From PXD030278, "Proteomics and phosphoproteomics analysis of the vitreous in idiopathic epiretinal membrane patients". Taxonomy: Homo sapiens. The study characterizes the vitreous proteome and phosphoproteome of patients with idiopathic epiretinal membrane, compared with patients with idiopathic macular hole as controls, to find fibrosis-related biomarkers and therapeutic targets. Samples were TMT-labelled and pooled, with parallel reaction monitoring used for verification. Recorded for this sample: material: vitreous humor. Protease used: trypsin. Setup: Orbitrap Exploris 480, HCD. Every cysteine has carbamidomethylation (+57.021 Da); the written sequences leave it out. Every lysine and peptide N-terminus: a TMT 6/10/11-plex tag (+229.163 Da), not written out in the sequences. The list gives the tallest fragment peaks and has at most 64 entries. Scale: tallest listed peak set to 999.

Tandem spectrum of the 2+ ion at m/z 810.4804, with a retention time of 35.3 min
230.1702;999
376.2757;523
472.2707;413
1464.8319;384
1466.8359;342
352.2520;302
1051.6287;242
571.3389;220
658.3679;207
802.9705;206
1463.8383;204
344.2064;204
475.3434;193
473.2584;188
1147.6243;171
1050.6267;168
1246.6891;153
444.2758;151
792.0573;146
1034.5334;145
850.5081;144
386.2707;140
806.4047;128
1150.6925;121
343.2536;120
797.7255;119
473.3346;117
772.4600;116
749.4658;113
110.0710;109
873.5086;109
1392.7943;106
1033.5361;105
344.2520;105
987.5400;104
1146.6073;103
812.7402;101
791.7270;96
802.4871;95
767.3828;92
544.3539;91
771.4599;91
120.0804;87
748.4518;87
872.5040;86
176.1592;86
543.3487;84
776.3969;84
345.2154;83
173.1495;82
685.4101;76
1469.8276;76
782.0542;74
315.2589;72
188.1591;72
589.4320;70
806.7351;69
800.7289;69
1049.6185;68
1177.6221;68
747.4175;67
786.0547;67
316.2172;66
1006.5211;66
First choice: NQVSLTCLVK
Posterior probability: 99%
Molecular formula: C65[13C]8H128N16[15N]2O20S
Monoisotopic mass: 1618.9482 Da
Precursor mass error: -1.2 ppm
Explained intensity: 35%
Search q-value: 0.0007
Residues the ladder does not order: C7-L8
Peaks accounted for: 230.17 whole tag; 316.22 a1; 344.21 b1; 376.28 y1; 444.28 a2; 472.27 b2; 475.34 y2; 543.35 a3; 571.34 b3; 658.37 b4; 748.45 y4; 771.46 b5; 872.50 b6; 1049.62 y7